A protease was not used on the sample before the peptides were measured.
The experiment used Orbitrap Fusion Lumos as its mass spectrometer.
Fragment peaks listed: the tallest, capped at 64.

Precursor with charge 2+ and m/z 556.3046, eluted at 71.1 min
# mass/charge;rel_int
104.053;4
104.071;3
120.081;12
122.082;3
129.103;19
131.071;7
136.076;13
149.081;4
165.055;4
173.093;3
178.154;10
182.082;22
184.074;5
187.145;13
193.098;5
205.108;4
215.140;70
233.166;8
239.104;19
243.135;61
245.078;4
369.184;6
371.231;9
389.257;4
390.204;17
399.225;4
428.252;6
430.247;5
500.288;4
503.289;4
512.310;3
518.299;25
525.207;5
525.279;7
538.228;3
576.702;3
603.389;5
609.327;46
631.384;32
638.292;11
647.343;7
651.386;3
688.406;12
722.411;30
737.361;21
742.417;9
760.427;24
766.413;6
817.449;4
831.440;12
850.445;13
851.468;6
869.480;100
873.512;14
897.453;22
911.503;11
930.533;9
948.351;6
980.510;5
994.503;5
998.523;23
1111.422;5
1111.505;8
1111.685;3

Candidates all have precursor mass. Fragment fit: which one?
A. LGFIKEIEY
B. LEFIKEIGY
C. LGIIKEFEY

Choice B, LEFIKEIGY.

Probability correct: 0.99
Ion assignments: 120.081 [F immonium], 136.076 [Y immonium], 182.082 [y1], 215.140 [a2], 239.104 [y2], 243.135 [b2], 371.231 [internal IKE], 389.257 [internal FIK], 390.204 [b3], 428.252 [b7-H2O++], 503.289 [b4], 518.299 [internal EFIK], 603.389 [a5], 609.327 [y5], 631.384 [b5], 722.411 [y6], 742.417 [b6-H2O], 760.427 [b6], 851.468 [y7-H2O], 869.480 [y7], 873.512 [b7], 930.533 [b8], 980.510 [y8-H2O], 998.523 [y8]